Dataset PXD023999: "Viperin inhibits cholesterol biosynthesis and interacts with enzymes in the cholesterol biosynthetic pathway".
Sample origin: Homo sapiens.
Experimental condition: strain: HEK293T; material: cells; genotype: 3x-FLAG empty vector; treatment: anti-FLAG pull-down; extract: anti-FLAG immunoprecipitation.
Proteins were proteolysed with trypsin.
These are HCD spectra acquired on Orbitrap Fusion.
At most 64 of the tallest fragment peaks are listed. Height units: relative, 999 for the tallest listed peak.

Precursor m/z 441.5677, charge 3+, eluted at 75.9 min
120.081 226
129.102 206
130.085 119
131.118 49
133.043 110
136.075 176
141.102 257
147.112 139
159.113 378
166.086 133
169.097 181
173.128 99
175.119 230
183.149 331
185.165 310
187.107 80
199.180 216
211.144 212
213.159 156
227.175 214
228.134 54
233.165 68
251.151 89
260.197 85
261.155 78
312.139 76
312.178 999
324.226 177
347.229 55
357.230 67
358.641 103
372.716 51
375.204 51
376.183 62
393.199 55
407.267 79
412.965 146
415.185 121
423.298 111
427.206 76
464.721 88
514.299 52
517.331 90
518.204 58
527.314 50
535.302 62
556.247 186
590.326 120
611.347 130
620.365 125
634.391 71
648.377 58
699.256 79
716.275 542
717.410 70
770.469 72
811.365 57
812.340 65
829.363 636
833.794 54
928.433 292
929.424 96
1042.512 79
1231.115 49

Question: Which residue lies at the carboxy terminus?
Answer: R = arginine.

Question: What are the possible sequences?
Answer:
* APLLVLC(+57.02)EDHR (confidence 99%)

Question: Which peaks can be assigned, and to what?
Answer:
imm C(cam) 133.043
a2 141.102
b2 169.097
y1 175.119
internal PL-CO 183.149
internal LV-CO 185.165
internal LL-CO 199.180
internal PL 211.144
internal LV 213.159
internal LL 227.175
y2 312.178
internal PLL 324.226
y5++ 358.641
y6++ 415.185
internal PLLV 423.298
y3 427.206
y7++ 464.721
y4 556.247
y5-NH3 699.256
y5 716.275
y6-NH3 812.340
y6 829.363
y7 928.433

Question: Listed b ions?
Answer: b2.